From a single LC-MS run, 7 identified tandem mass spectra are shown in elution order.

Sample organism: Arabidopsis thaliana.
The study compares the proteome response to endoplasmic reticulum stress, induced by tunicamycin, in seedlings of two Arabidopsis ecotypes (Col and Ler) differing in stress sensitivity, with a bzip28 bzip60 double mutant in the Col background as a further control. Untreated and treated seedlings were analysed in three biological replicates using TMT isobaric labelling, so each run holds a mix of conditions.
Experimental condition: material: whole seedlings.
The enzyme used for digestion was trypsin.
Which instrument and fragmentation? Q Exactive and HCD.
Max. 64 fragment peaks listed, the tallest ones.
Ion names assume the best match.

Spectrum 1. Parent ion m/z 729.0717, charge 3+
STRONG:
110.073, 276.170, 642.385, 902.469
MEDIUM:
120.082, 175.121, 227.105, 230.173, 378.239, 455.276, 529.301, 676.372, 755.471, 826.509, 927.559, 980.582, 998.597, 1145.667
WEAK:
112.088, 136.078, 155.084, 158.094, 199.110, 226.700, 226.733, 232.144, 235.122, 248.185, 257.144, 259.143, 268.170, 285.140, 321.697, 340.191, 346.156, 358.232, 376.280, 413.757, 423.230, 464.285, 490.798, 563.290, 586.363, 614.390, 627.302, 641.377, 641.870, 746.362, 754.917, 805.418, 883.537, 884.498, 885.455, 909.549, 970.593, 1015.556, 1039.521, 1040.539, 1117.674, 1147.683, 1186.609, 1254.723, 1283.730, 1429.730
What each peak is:
110.073	H immonium
112.088	R-NH3 immonium
120.082	F immonium
158.094	y1-NH3
175.121	y1
199.110	int. PE-CO
227.105	int. PE
230.173	intact tag
235.122	int. HP
257.144	int. FH-CO
259.143	y2-NH3
276.170	y2
285.140	int. FH
340.191	int. PEL
358.232	b1
529.301	b3
563.290	y5
614.390	a4
627.302	int. PELTAD
641.870	b10 2+
642.385	b4
676.372	y6
754.917	b12 2+
755.471	b5
805.418	y7
826.509	b6
902.469	y8
909.549	b7-H2O
927.559	b7
970.593	a8
980.582	b8-H2O
998.597	b8
1117.674	a9
1145.667	b9
1186.609	y10
1429.730	y13
Interpretation: [TMT6plex]-QGNLLATAFHPELTADTR with an M+1 precursor
Chance of being right: 99%
Alternatives: none

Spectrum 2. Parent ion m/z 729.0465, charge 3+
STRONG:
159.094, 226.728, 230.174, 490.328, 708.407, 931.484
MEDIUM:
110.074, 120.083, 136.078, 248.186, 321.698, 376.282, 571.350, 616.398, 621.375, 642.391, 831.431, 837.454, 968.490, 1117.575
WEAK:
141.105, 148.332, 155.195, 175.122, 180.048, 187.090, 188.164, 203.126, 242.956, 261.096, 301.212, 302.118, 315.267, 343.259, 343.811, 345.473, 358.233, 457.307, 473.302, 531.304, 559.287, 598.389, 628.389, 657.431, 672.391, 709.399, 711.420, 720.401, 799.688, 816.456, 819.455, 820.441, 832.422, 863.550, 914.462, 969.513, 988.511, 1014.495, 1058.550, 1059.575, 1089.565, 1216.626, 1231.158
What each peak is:
159.094	W immonium
230.174	intact tag
261.096	int. ME
301.212	b1
302.118	int. DW
358.233	b2
376.282	y1
457.307	b3
473.302	y2-NH3
490.328	y2
571.350	b4
621.375	y3
642.391	b5
708.407	y4
709.399	y4 iso1
711.420	b6-H2O
816.456	b7
837.454	y5
914.462	b8-NH3
931.484	b8
968.490	y6
1089.565	a9
1117.575	b9
1216.626	b10
Interpretation: [TMT6plex]-AGVNASSDWVMESMNK[TMT6plex] with an M+1 precursor
Chance of being right: 99%
Alternatives: none

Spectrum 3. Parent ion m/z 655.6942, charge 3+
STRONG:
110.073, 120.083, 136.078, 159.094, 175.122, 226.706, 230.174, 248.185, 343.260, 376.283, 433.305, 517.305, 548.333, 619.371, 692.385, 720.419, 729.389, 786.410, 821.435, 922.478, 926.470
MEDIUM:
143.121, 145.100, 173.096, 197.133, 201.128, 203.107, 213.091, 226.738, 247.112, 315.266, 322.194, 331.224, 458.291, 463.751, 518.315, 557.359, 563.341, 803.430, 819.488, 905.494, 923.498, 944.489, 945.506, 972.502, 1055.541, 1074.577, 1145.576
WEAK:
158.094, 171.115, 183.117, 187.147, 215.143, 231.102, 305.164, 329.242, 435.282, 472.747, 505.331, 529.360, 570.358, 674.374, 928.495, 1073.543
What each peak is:
159.094	W immonium
230.174	intact tag
331.224	b1
376.283	y1
433.305	y2
517.305	b2
518.315	b2 iso1
548.333	y3
619.371	y4
720.419	y5
729.389	b4
786.410	b5
819.488	y6
944.489	a6
945.506	a6 iso1
972.502	b6
1055.541	b7-H2O
1073.543	b7
Interpretation: [TMT6plex]-TWPDGWTAVTADGK[TMT6plex] with an M+2 precursor
Chance of being right: 99%
Alternatives: none

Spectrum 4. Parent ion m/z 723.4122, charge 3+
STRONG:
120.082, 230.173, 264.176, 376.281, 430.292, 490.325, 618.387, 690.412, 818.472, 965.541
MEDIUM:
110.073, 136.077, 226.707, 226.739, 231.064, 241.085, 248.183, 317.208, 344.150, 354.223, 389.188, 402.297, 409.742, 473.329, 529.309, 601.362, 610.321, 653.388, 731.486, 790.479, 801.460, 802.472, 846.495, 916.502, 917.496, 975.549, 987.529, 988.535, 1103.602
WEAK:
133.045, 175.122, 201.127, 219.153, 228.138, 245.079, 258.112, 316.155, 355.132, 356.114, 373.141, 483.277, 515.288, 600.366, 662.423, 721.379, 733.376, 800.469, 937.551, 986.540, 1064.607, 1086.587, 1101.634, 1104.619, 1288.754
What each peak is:
120.082	F immonium
136.077	Y immonium
228.138	int. VQ
230.173	intact tag
245.079	int. ED
258.112	int. QE
317.208	b1
355.132	int. QED-H2O
373.141	int. QED
376.281	y1
389.188	int. PYQ
402.297	a2
430.292	b2
490.325	y2
601.362	y3-NH3
618.387	y3
662.423	a4
690.412	b4
790.479	a5
800.469	b5-H2O
801.460	b5-H2O iso1
802.472	b5-H2O iso2
818.472	b5
846.495	y5
917.496	y13-NH3 2+
937.551	a6
965.541	b6
975.549	y6
1064.607	b7
1086.587	y7-NH3
1103.602	y7
1104.619	y7 iso1
Interpretation: [TMT6plex]-SIPYQFVQEDLQNK[TMT6plex] with an M+1 precursor
Chance of being right: 99%
Alternatives: none

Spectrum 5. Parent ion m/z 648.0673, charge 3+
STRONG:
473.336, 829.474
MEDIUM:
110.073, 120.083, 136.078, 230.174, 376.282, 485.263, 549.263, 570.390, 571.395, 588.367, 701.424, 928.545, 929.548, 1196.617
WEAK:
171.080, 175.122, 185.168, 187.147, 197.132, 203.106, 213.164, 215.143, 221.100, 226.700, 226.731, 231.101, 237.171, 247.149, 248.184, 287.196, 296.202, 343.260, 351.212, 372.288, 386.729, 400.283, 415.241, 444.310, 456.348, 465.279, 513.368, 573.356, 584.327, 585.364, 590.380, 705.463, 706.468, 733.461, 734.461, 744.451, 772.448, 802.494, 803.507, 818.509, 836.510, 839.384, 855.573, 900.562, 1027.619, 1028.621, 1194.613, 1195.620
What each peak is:
185.168	int. VL-CO
187.147	int. LT-CO
197.132	int. LT-H2O
203.106	int. TE-CO
213.164	int. VL
215.143	int. LT
230.174	intact tag
231.101	int. TE
237.171	y2 2+
343.260	b1
376.282	y1
444.310	b2
473.336	y2
573.356	b3
588.367	y3
701.424	b4
744.451	a5
772.448	b5
802.494	y5
803.507	y5 iso1
829.474	b6
900.562	a7
928.545	b7
929.548	b7 iso1
1027.619	b8
1028.621	b8 iso1
Interpretation: [TMT6plex]-ITEQAGVVLTLDPK[TMT6plex]
Chance of being right: 99%
Alternatives: none

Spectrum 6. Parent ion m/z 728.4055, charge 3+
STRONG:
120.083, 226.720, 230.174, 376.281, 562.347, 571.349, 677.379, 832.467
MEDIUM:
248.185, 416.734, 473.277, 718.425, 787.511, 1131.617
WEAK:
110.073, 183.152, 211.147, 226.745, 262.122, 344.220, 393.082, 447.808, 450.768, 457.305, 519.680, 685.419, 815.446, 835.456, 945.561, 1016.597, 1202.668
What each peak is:
120.083	F immonium
230.174	intact tag
262.122	int. NF
344.220	b1
376.281	y1
457.305	b2
562.347	y3
571.349	b3
677.379	y4
718.425	b4
815.446	b5-NH3
832.467	b5
945.561	b6
1016.597	b7
1131.617	b8
1202.668	b9
Interpretation: [TMT6plex]-NLNFNIADAFGVDGEK[TMT6plex] with an M+1 precursor
Chance of being right: 99%
Alternatives: none

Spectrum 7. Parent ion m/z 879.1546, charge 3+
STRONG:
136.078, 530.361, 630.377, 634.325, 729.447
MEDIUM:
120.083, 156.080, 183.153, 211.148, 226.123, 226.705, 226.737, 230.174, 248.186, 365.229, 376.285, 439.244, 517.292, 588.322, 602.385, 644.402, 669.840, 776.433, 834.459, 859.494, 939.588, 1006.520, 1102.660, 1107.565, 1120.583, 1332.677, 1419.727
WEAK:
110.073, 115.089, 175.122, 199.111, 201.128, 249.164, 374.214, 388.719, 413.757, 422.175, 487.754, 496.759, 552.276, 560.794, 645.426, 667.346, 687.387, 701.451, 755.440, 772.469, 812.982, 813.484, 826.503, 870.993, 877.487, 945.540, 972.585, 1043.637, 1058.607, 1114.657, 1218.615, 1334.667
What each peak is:
120.083	F immonium
136.078	Y immonium
175.122	y1
183.153	int. PI-CO
201.128	int. IS
211.148	int. PI
226.123	int. PQ
230.174	intact tag
374.214	int. PIY
517.292	b3
588.322	y5
602.385	a4
630.377	b4
687.387	y6
701.451	a5
729.447	b5
826.503	b6
834.459	y7
939.588	b7
1006.520	y9
1102.660	b8
1107.565	y10
1332.677	y12
Interpretation: [TMT6plex]-TEGLVPIYISPQTGDFVGENIR with an M+1 precursor
Chance of being right: 99%
Alternatives: none